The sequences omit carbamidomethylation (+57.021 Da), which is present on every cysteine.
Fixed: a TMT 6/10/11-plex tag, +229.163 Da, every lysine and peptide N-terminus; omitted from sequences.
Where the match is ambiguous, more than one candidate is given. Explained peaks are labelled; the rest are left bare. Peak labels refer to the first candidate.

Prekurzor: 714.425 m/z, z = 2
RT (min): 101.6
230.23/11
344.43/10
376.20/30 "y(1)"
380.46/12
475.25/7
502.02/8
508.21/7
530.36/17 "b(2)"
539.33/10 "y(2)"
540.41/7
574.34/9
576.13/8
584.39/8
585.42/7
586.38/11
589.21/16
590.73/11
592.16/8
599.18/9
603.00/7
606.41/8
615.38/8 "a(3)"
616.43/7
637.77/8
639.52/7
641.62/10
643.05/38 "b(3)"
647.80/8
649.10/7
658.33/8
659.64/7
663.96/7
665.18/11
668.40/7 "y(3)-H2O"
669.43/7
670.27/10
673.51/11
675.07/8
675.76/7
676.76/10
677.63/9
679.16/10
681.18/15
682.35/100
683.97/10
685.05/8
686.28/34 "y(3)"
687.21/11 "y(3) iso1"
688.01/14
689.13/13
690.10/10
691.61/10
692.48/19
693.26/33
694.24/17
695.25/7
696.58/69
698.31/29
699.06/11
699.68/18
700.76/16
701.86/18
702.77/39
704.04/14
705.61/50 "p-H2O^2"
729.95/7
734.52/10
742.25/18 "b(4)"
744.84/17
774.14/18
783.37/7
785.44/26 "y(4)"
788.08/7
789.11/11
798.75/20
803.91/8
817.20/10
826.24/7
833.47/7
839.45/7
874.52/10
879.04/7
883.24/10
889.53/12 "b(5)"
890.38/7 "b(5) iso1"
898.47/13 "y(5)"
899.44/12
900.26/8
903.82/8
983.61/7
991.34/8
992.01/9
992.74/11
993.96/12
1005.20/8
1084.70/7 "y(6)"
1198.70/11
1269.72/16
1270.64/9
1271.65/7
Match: NWLVFYK, 99%
Modifications: only the fixed ones | Matched intensity: 21% | Cleavages seen: 6 of 6 | Source protein: von Willebrand factor A domain-containing protein 8 (VWA8, A3KMH1) | Neutral mass: 1426.835 Da | Residues the ladder does not order: none

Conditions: The sample analysed here came from Homo sapiens. Sample details: material: cells; health: high grade serous ovarian cancer; extract: acetyl-lysine peptide enrichment (acetylome); multiplexed conditions: cell line pairs (platinum-sensitive and resistant), carboplatin 8 h, 24 h or vehicle, plus bridge channel. The protease used was trypsin. Tandem mass spectra were obtained on Orbitrap Fusion by means of CID fragmentation. Fragments were measured at unit resolution, so match them within 0.5 m/z.